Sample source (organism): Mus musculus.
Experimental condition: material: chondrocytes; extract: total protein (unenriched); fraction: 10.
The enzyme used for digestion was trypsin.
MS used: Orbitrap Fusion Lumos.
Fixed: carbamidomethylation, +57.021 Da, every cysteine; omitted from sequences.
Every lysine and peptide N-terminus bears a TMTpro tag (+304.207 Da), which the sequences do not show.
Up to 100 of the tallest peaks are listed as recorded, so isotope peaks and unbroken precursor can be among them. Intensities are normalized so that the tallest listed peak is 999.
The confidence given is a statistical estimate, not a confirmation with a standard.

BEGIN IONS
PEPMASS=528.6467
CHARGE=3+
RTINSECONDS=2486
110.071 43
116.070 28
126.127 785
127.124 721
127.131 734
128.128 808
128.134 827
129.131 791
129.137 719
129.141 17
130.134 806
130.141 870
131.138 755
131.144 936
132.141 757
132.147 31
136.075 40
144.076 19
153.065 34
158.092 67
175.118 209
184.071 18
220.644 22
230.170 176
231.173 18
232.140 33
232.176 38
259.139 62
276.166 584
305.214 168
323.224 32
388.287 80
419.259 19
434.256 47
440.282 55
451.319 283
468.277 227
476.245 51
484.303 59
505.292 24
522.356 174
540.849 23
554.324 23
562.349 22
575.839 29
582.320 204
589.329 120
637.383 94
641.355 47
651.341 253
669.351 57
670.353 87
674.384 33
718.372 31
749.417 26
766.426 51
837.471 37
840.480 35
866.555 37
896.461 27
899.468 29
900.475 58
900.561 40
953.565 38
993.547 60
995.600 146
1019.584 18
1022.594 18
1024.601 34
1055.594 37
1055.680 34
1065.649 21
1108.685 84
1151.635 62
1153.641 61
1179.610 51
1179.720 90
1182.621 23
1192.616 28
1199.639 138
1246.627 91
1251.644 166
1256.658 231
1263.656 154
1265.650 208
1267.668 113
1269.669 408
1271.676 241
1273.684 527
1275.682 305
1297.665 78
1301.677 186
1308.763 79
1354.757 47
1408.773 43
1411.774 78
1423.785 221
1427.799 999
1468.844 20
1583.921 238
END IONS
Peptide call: EKEIAETR
Conf.: 99%
Modifications: only the fixed ones
Calculated mass: 1582.9176 Da
Precursor mass error: +0.4 ppm
Bond coverage: 7 of 7
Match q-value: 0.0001
Taxon: Mus musculus
Residues the ladder does not order: none
Interpreted peaks: 175.118 -> y(1) | 276.166 -> y(2) | 476.245 -> y(4) | 589.329 -> y(5) | 718.372 -> y(6) | 575.839 -> y(7)++ | 434.256 -> b(1) | 866.555 -> b(2) | 995.600 -> b(3) | 1108.685 -> b(4) | 1179.720 -> b(5) | 1308.763 -> b(6) | 158.092 -> y(1)-NH3 | 259.139 -> y(2)-NH3 | 1583.921 -> prec | 305.214 -> intact tag | 126.127 -> reporter | 127.124 -> reporter | 127.131 -> reporter | 128.128 -> reporter | 128.134 -> reporter | 129.131 -> reporter | 129.137 -> reporter | 129.141 -> reporter | 130.134 -> reporter | 130.141 -> reporter | 131.138 -> reporter | 131.144 -> reporter | 132.141 -> reporter | 132.147 -> reporter